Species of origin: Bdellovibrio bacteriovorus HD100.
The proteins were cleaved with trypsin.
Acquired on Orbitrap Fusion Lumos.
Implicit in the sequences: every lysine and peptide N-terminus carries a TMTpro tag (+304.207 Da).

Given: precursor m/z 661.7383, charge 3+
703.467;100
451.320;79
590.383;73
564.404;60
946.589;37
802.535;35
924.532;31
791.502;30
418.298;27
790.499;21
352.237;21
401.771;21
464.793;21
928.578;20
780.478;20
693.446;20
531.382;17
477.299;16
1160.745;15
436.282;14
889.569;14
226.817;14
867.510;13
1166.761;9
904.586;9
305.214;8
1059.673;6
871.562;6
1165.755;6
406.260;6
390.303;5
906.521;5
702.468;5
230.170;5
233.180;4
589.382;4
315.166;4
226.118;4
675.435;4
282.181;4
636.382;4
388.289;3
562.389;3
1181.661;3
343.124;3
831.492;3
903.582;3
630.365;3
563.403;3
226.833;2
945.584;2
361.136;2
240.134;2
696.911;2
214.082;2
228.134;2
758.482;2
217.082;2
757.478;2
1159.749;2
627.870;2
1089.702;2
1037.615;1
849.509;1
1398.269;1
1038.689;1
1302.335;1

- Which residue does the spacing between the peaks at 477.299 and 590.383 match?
  Difference 113.084, in line with leucine or isoleucine (L/I) (residue mass 113.084).

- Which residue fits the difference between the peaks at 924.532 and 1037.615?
  A difference of 113.083 is observed; it matches leucine or isoleucine (L/I), residue mass 113.084.

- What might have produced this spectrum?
  TAILVSGIGSSELK - 99%

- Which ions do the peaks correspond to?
  int(SE)	217.082
int(GIG)	228.134
intact tag	305.214
int(SGIG)	315.166
int(GSSE)	361.136
b1	406.260
y1	451.320
b2	477.299
a3	562.389
y2	564.404
b3	590.383
y3-H2O	675.435
y3	693.446
b4	703.467
y4	780.478
b5	802.535
y5	867.510
b6-H2O	871.562
b6	889.569
y6-H2O	906.521
y6	924.532
b7-H2O	928.578
b7	946.589
y7	1037.615
b8	1059.673
y9	1181.661